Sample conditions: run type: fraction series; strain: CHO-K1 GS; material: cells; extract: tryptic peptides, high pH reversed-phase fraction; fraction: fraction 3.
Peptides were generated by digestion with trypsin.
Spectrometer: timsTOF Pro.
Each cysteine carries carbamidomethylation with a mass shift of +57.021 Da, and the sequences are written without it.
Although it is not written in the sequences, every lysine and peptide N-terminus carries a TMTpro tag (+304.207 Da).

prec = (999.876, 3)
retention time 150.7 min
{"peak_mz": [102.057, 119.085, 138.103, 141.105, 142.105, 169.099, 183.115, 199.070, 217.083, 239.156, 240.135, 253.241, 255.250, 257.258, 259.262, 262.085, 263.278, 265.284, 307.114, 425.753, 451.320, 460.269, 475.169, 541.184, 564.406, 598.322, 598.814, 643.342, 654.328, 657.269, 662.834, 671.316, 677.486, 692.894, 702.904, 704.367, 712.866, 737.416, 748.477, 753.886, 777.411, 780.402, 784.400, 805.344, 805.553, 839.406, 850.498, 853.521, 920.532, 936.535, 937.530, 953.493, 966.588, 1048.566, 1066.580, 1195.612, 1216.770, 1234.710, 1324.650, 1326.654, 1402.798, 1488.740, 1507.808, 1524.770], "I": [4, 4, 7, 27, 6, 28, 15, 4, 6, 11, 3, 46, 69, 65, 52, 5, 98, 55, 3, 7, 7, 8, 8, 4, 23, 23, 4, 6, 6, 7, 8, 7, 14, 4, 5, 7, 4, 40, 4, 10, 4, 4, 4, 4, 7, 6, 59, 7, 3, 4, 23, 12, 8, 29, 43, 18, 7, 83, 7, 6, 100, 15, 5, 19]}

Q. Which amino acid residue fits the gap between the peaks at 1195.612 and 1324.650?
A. A gap of 129.038 fits glutamate (E), residue mass 129.043.

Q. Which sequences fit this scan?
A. LGFDISEEEVTAPAPATCQILK, probability 0.99

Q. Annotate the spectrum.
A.
1402.798	y10
1234.710	y8
850.498	b5
1066.580	b7
737.416	b4
1048.566	b7-18
564.406	y2
937.530	b6
1524.770	b11
1195.612	b8
677.486	y3
475.169	int SEEE
671.316	int PATCQI
1324.650	b9
451.320	y1
805.553	y4
692.894	y10-18^2
240.135	int APA

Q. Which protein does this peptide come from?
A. Phospholysine phosphohistidine inorganic pyrophosphate phosphatase (Lhpp, A0A8C2MTG4), residues 71 to 92.

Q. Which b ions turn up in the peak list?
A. b4, b5, b6, b7, b8, b9 and b11.

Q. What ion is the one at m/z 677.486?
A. Identity of m/z 677.486: y3 - the last 3 residues (ILK), charge 1+.

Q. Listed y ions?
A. y1, y2, y3, y4, y8 and y10.